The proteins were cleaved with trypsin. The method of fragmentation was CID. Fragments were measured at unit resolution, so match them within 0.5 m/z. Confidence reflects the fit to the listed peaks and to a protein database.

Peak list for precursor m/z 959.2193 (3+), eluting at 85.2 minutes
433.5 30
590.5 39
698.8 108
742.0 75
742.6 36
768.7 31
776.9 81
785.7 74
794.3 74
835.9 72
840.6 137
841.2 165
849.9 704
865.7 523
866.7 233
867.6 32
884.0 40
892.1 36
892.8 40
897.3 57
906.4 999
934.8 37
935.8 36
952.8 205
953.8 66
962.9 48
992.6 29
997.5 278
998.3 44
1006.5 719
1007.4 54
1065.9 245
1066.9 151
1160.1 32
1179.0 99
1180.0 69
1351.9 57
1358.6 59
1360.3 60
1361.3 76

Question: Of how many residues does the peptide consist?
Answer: The peptide has 21 residues.

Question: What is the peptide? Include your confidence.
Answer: [TMTpro]-K[TMTpro]ALEESESSQLISPPLAQAIR
Estimated confidence: 0.99

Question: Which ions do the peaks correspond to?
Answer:
768.7,y7
865.7,y8 +P
433.5,y8^2
952.8,y9 +S
1065.9,y10 +I
1179.0,y11 +L
1180.0,b5
698.8,b7^2 +SE
785.7,b9^2 +SS
849.9,b10^2 +Q
906.4,b11^2 +L
962.9,b12^2 +I
1006.5,b13^2 +S
1160.1,b16^2 +PPL
934.8,y9-H2O
776.9,b9-H2O^2
897.3,b11-H2O^2
997.5,b13-H2O^2
840.6,b10-H2O^2 or y16-NH3^2
866.7,y8 isotope
953.8,y9 isotope
1066.9,y10 isotope

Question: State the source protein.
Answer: Lamina-associated polypeptide 2, isoform alpha (TMPO, P42166), residues 358 to 378.

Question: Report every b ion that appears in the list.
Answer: b5, b7, b9, b10, b11, b12, b13 and b16.

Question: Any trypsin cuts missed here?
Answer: No cut occurred after K1, so the count is 1.